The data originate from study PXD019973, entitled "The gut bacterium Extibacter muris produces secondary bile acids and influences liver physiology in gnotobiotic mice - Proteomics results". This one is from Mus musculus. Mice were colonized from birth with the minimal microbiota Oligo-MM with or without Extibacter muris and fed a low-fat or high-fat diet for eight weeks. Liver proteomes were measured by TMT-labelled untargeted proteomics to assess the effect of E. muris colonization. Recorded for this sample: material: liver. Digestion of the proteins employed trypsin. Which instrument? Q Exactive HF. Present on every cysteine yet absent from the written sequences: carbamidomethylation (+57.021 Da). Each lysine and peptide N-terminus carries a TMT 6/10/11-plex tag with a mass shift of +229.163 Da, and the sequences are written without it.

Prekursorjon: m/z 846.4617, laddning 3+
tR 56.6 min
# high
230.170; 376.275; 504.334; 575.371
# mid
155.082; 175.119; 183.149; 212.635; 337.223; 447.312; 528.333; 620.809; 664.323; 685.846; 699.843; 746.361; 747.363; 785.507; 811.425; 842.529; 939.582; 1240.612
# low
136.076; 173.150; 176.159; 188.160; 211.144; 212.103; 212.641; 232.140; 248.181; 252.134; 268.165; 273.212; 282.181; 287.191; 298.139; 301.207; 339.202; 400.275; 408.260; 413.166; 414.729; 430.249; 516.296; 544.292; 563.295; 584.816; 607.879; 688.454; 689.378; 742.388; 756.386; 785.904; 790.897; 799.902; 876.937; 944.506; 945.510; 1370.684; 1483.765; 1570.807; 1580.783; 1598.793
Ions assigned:
int. PG: 155.082
int. PL-CO: 183.149
int. PL: 211.144
cleaved tag: 230.170
int. PGP: 252.134
int. GPL: 268.165
a1: 273.212
int. PLA: 282.181
int. PAE: 298.139
b1: 301.207
int. GPLA: 339.202
y1: 376.275
int. PAED: 413.166
b5(2+): 414.729
b2: 430.249
y2: 447.312
y3: 504.334
a3: 516.296
b3: 544.292
b8(2+): 563.295
y4: 575.371
b9(2+): 620.809
b10(2+): 664.323
y5: 688.454
b11(2+): 699.843
b12(2+): 756.386
y6: 785.507
b13-H2O(2+): 790.897
b13(2+): 799.902
b5-NH3: 811.425
y7: 842.529
b15(2+): 876.937
y8: 939.582
b9: 1240.612
a13: 1570.807
b13-H2O: 1580.783
b13: 1598.793
Peptide matches:
1. AENQRPAEDSALSPGPLAGAK | 99%
Modified residues: only the fixed ones
Monoisotopic mass: 2536.3651 Da
Matched intensity: 71%
Bond coverage: 17 of 20
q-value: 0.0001
From protein: Leucine-rich repeat flightless-interacting protein 1 (Lrrfip1, Q3UZ39)
Location: 290-310
Order not shown by the fragments: Q4-R5, P6-E8